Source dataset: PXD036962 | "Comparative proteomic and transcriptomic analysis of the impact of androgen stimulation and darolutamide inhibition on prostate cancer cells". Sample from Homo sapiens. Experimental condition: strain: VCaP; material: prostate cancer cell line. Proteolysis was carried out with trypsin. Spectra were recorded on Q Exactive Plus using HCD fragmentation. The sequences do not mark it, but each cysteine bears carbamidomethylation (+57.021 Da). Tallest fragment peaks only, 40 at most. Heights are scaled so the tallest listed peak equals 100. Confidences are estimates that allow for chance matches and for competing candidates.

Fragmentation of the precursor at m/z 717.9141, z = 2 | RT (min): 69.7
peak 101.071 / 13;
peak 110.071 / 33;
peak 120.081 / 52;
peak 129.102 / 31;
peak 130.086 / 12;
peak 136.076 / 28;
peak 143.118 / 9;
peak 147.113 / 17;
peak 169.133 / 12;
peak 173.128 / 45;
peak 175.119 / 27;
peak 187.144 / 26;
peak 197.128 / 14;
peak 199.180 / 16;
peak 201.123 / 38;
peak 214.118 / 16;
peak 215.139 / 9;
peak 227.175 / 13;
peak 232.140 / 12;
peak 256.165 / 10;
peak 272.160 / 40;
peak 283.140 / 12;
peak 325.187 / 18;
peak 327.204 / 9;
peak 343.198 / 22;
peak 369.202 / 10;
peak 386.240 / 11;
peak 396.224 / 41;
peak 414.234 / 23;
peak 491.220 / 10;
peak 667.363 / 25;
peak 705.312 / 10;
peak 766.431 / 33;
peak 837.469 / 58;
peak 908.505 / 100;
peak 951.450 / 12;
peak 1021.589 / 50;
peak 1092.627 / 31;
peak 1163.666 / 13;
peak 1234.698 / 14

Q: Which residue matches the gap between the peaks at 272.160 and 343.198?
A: Subtraction gives 71.038, which matches the residue mass of alanine (A) (71.037).

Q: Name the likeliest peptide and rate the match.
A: SIAAAIAAVNALHGR
Confidence: 0.99

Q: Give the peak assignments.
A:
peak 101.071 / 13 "unassigned";
peak 110.071 / 33 "immonium H";
peak 120.081 / 52 "unassigned";
peak 129.102 / 31 "unassigned";
peak 130.086 / 12 "unassigned";
peak 136.076 / 28 "unassigned";
peak 143.118 / 9 "unassigned";
peak 147.113 / 17 "unassigned";
peak 169.133 / 12 "unassigned";
peak 173.128 / 45 "a2";
peak 175.119 / 27 "y1";
peak 187.144 / 26 "unassigned";
peak 197.128 / 14 "unassigned";
peak 199.180 / 16 "unassigned";
peak 201.123 / 38 "b2";
peak 214.118 / 16 "internal-VN";
peak 215.139 / 9 "unassigned";
peak 227.175 / 13 "unassigned";
peak 232.140 / 12 "y2";
peak 256.165 / 10 "internal-IAA";
peak 272.160 / 40 "b3";
peak 283.140 / 12 "unassigned";
peak 325.187 / 18 "b4-H2O";
peak 327.204 / 9 "internal-IAAA";
peak 343.198 / 22 "b4";
peak 369.202 / 10 "y3";
peak 386.240 / 11 "a5";
peak 396.224 / 41 "b5-H2O";
peak 414.234 / 23 "b5";
peak 491.220 / 10 "unassigned";
peak 667.363 / 25 "y6";
peak 705.312 / 10 "unassigned";
peak 766.431 / 33 "y7";
peak 837.469 / 58 "y8";
peak 908.505 / 100 "y9";
peak 951.450 / 12 "unassigned";
peak 1021.589 / 50 "y10";
peak 1092.627 / 31 "y11";
peak 1163.666 / 13 "y12";
peak 1234.698 / 14 "y13"

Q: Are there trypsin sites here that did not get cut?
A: Count: 0.